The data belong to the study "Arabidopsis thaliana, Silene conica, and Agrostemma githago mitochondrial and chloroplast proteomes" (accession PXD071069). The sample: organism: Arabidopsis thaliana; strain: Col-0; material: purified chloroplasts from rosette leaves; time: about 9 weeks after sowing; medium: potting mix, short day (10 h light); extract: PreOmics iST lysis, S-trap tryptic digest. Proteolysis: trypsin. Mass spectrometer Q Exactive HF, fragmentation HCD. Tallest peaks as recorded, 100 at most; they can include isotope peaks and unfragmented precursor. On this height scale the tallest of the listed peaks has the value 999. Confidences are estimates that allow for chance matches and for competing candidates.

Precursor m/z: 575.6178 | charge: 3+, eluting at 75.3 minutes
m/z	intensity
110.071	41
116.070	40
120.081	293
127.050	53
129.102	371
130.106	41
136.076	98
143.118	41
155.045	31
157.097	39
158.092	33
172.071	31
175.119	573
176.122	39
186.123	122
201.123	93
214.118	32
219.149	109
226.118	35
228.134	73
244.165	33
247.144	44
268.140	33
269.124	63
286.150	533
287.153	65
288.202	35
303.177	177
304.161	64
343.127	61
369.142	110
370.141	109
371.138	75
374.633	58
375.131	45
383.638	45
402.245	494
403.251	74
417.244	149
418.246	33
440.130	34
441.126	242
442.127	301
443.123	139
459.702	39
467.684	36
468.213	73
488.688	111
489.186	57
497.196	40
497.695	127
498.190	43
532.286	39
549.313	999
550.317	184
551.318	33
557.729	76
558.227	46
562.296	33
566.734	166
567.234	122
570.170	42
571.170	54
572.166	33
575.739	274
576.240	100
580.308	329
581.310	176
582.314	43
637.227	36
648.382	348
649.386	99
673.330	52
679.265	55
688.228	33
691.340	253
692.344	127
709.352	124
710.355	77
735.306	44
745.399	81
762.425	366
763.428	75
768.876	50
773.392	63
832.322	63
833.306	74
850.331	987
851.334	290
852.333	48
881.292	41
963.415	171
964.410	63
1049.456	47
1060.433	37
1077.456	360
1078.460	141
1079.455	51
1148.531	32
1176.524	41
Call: GNYRDEDINVFVQR - 99%
Share of listed intensity explained: 59%; Bond coverage: 9 of 13
Assignments: imm(F) 120.081 | imm(Y) 136.076 | b2-NH3 155.045 | y1-NH3 158.092 | b2 172.071 | y1 175.119 | y1 isotope 176.122 | internal NV-CO 186.123 | internal NV 214.118 | internal VF-CO 219.149 | internal IN 228.134 | internal VF 247.144 | y2-NH3 286.150 | y2-NH3 isotope 287.153 | y2 303.177 | y3 402.245 | y3 isotope 403.251 | y4-NH3 532.286 | y4 549.313 | y4 isotope 550.317 | y4 2nd isotope 551.318 | y5 648.382 | y5 isotope 649.386 | b6 735.306 | y6-NH3 745.399 | y6 762.425 | y6 isotope 763.428 | y12-NH3 2+ 768.876 | b7-H2O 832.322 | b7-NH3 833.306 | b7 850.331 | b7 isotope 851.334 | b7 2nd isotope 852.333 | b8 963.415 | b8 isotope 964.410 | a9 1049.456 | b9-NH3 1060.433 | b9 1077.456 | b9 isotope 1078.460 | b9 2nd isotope 1079.455 | a10 1148.531 | b10 1176.524